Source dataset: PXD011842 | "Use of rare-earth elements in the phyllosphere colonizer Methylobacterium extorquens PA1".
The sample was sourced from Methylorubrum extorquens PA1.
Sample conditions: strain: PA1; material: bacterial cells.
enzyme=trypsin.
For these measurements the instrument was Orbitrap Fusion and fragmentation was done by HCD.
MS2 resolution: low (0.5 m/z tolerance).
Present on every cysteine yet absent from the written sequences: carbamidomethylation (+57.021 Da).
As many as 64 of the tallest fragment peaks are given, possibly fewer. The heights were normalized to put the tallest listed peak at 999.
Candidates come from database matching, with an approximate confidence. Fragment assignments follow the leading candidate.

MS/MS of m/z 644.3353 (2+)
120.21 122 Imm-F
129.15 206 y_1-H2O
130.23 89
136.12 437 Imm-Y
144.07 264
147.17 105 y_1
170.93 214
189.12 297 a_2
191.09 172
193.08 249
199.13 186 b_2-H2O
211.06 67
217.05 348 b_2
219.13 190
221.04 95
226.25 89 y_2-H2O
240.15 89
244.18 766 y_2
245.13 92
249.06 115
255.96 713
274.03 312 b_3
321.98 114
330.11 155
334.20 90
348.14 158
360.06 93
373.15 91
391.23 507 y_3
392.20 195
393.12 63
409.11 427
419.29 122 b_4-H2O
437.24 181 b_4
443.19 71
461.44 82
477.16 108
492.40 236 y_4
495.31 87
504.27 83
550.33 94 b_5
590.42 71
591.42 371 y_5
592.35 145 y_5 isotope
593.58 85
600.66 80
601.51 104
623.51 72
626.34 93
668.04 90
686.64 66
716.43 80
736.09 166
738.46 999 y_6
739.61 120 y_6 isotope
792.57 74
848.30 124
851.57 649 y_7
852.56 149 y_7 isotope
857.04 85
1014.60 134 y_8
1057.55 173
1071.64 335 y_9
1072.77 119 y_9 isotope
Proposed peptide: DTGYLFVTFPK
Assignment confidence: 0.99
Modified residues: none | Precursor error: +1.1 ppm | Share of listed intensity explained: 56% | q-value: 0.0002 | Precursor neutral mass: 1286.656 Da | Order not shown by the fragments: D1-T2